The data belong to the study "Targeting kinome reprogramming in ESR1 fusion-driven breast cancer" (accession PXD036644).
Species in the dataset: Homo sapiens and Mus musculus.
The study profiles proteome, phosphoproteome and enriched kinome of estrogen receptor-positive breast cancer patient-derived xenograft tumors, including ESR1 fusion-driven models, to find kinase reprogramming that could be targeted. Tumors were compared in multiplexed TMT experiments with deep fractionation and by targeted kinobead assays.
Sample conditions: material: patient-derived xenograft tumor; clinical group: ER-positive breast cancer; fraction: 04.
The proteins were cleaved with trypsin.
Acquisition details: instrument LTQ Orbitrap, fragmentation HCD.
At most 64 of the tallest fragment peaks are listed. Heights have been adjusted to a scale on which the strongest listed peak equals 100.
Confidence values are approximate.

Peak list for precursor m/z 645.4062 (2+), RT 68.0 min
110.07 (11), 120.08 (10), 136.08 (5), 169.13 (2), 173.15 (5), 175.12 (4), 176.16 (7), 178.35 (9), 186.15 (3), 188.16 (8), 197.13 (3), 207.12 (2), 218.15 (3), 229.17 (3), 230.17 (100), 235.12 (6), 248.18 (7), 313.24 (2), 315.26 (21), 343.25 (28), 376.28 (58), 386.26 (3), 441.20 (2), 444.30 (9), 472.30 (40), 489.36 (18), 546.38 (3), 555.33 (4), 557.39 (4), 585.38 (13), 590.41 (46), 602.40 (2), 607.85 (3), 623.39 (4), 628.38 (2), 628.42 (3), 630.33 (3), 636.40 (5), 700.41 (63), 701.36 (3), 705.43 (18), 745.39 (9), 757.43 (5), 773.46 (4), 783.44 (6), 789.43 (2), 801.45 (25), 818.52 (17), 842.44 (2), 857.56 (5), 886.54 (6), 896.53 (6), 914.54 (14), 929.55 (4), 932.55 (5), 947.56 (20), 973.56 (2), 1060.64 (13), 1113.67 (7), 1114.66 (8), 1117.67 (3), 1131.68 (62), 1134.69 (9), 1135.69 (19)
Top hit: (tmt)-LELDTIK(tmt) (leaning, 70%) or (tmt)-IEIDTIK(tmt) (doubtful, 25%) or (tmt)-LEIDTIK(tmt) (doubtful, 5%)
Measured neutral mass: 1288.798 Da
Labelled peaks under the best match:
m/z 230.17: tag ion
m/z 700.41: b4
m/z 376.28: y1
m/z 590.41: y3
m/z 472.30: b2
m/z 343.25: b1
m/z 801.45: b5
m/z 315.26: a1
m/z 947.56: y6
m/z 489.36: y2
m/z 705.43: y4
m/z 818.52: y5
m/z 914.54: b6
m/z 585.38: b3
m/z 444.30: a2
m/z 783.44: b5-H2O
m/z 896.53: b6-H2O
m/z 886.54: a6
m/z 636.40: precursor-H2O²⁺
m/z 773.46: a5
m/z 557.39: a3
m/z 929.55: y6-H2O